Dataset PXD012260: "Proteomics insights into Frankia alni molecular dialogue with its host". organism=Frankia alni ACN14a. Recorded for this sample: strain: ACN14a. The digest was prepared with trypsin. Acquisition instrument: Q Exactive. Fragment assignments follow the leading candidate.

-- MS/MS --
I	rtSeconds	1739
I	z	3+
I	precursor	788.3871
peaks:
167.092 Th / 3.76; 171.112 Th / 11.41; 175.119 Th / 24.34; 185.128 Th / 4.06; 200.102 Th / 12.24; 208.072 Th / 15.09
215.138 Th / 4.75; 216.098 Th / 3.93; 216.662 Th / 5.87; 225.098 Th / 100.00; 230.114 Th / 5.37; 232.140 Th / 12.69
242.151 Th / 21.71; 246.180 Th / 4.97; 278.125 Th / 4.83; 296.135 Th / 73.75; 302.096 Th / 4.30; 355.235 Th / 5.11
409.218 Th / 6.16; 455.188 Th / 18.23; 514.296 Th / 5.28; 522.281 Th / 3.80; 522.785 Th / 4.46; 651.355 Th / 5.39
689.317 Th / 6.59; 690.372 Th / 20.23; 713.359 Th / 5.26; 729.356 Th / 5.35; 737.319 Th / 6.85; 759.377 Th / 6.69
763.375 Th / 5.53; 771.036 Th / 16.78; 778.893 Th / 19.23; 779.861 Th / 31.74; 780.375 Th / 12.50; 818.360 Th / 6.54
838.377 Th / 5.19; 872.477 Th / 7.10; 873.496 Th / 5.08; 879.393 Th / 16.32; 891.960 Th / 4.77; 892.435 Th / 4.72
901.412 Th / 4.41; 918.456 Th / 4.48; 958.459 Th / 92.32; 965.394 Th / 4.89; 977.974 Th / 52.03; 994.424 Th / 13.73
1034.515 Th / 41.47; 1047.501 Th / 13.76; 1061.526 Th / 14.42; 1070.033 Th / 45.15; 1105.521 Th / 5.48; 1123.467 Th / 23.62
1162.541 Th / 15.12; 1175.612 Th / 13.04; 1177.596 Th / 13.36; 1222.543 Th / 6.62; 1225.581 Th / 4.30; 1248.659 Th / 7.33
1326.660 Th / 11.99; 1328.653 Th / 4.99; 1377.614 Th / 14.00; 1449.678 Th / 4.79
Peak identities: 171.112 -> int IG, 185.128 -> int AI, 225.098 -> b2, 230.114 -> int QT, 242.151 -> int AIG, 246.180 -> y2, 278.125 -> b3-H2O, 296.135 -> b3, 302.096 -> int GDE, 409.218 -> b4, 522.785 -> y10-H2O++, 690.372 -> y7, 713.359 -> y13++, 759.377 -> y21+++, 891.960 -> y16++, 977.974 -> y18++, 1034.515 -> y19++, 1061.526 -> y20-NH3++, 1070.033 -> y20++, 1326.660 -> y12
Best match: SHAIGDEVEVTYTRN[Deamidated]GQTGTVK (tentative, 40%)